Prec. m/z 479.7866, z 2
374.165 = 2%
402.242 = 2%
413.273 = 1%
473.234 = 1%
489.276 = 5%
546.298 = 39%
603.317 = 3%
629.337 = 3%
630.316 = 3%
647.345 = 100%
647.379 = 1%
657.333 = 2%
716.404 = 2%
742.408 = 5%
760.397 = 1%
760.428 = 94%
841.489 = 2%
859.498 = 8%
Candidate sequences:
  VVITGSQVR (0.99)
Precursor error: -2.2 ppm
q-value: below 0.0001
From protein: TonB-dependent receptor (CCNA_03023, A0A0H3CAJ6)
Position in protein: 35-43
Species: Caulobacter vibrioides
Specificity: one end was not made by the enzyme
Fragment ions: 402.242 y3 | 489.276 y4 | 546.298 y5 | 647.345 y6 | 760.428 y7 | 859.498 y8 | 413.273 b4 | 629.337 y6-H2O | 630.316 y6-NH3 | 841.489 y8-H2O | 374.165 internal TGSQ

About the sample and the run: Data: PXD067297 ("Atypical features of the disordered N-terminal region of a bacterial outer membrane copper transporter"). Sample from Caulobacter vibrioides NA1000. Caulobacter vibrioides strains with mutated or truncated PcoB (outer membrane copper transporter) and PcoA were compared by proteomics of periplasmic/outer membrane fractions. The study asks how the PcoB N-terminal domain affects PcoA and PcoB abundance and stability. The sample: strain: NA1000; medium: PYE. The peptides come from proteins digested with trypsin. The measurements were made on timsTOF Pro.